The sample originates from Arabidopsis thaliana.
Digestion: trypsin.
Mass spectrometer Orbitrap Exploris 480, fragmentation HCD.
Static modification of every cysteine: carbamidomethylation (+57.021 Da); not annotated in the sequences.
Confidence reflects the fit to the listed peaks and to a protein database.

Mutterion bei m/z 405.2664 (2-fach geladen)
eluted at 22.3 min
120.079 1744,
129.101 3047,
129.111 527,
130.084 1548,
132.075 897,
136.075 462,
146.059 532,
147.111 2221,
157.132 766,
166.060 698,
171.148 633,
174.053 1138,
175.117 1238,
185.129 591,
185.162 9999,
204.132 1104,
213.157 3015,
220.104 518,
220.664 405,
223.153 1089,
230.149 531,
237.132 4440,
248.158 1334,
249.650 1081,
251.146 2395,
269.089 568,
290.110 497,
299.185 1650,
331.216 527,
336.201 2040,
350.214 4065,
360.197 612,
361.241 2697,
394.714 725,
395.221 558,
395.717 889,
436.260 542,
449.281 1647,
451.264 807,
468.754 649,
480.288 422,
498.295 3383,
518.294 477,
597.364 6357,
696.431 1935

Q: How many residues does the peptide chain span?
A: Its length is 7 residues.

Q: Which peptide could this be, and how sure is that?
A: LVVHITK
How sure: 99%

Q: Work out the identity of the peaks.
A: y1-H2O = 129.101; y1-NH3 = 130.084; y1 = 147.111; a2 = 185.162; b2 = 213.157; int(HI-CO) = 223.153; y2-H2O = 230.149; int(VH) = 237.132; y2 = 248.158; y4 2+ = 249.650; int(HI) = 251.146; y5 2+ = 299.185; int(VVH) = 336.201; int(VHI) = 350.214; y3 = 361.241; b4 = 449.281; int(VHIT) = 451.264; y4-H2O = 480.288; y4 = 498.295; y5 = 597.364; y6 = 696.431

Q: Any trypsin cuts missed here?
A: None present.

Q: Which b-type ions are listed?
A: b2 and b4.

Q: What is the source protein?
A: Ribulose bisphosphate carboxylase/oxygenase activase, chloroplastic (RCA, P10896), residues 141 to 147 (not unique: other genes encoding it, 1).